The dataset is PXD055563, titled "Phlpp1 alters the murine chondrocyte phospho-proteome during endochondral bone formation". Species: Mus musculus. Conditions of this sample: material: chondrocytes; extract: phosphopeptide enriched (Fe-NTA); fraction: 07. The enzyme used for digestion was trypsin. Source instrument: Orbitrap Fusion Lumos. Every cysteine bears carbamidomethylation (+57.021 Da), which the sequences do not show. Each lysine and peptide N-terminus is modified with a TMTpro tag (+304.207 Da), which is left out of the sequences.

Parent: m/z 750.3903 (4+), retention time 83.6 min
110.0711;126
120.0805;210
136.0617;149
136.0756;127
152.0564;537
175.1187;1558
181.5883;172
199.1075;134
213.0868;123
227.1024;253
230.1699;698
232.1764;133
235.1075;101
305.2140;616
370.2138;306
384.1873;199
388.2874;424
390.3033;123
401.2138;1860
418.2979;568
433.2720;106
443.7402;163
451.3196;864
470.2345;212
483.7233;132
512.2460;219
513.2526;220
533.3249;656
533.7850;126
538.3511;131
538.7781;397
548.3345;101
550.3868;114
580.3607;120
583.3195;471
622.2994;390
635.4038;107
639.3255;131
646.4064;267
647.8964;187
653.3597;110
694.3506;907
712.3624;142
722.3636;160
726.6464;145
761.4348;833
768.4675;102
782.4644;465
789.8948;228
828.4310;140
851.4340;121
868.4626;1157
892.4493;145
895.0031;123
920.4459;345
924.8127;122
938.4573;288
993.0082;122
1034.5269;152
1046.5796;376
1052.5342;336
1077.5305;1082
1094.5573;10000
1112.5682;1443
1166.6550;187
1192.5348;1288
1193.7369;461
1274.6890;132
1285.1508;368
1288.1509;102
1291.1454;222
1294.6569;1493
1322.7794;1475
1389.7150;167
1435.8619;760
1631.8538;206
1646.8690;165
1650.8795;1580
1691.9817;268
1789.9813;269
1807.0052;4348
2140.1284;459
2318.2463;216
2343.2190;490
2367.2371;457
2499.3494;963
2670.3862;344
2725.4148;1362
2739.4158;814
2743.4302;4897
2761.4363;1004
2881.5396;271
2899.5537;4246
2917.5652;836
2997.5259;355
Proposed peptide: IDLDKELQQDPEERLS[Phospho]PER
Assignment confidence: near certain, 99%
Chemical formula: C113[13C]14H211N30[15N]4O46P
Theoretical neutral mass: 2997.5305 Da
Error: +0.5 ppm
Intensity explained: 48%
Bond coverage: 14 of 18
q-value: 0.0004
Taxon: Mus musculus
Assigned peaks: y1 at 175.1187, int. PE-CO at 199.1075, int. DP at 213.0868, int. PE at 227.1024, whole tag at 305.2140, y6-H3PO4 2+ at 370.2138, y3-NH3 at 384.1873, a1 at 390.3033, y3 at 401.2138, b1 at 418.2979, y4-H3PO4 at 470.2345, y7 2+ at 483.7233, int. PEER at 512.2460, b2 at 533.3249, int. DK at 548.3345, y5-H3PO4 at 583.3195, b3 at 646.4064, b4 at 761.4348, b8 2+ at 782.4644, y13-H3PO4 2+ at 789.8948, y7-H3PO4 at 868.4626, b10-H2O 2+ at 895.0031, y9-H3PO4 at 1094.5573, y9 at 1192.5348, b5 at 1193.7369, b6 at 1322.7794, b7 at 1435.8619, b9 at 1691.9817, b10-NH3 at 1789.9813, b10 at 1807.0052, y15-H3PO4 at 2140.1284, b14 at 2318.2463